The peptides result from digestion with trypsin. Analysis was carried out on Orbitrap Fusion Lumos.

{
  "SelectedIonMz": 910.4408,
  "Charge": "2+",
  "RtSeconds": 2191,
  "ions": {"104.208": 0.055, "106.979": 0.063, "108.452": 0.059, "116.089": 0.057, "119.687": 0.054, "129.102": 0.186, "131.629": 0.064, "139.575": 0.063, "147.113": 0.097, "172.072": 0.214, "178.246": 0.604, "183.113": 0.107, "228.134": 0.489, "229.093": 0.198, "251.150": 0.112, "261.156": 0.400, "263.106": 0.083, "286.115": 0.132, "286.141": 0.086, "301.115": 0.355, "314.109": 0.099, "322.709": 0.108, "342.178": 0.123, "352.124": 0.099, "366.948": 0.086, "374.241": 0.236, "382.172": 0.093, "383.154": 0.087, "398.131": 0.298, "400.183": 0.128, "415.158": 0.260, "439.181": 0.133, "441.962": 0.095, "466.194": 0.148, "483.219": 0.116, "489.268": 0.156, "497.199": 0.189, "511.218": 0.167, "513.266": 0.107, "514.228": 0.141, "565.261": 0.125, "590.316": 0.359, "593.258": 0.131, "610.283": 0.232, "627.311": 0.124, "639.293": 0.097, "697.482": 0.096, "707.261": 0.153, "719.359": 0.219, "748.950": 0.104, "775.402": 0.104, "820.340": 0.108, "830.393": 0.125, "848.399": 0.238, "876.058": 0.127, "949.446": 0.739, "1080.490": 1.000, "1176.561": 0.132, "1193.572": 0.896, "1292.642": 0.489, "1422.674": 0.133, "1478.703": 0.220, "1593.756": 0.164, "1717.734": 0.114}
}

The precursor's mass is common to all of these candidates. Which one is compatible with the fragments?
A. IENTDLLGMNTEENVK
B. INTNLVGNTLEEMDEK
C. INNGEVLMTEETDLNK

C (INNGEVLMTEETDLNK).

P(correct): 0.99
Peak labels: 147.113 y1+, 261.156 y2+, 374.241 y3+, 489.268 y4+, 590.316 y5+, 719.359 y6+, 848.399 y7+, 949.446 y8+, 1080.490 y9+, 1193.572 y10+, 1292.642 y11+, 1478.703 y13+, 228.134 b2+, 342.178 b3+, 627.311 b6+, 129.102 y1-H2O+, 830.393 y7-H2O+, 382.172 b4-NH3+, 511.218 b5-NH3+, 610.283 b6-NH3+, 172.072 int NG, 229.093 int NN, 286.115 int NNG, 286.141 int GEV, 301.115 int NGE, 400.183 int NGEV, 415.158 int NNGE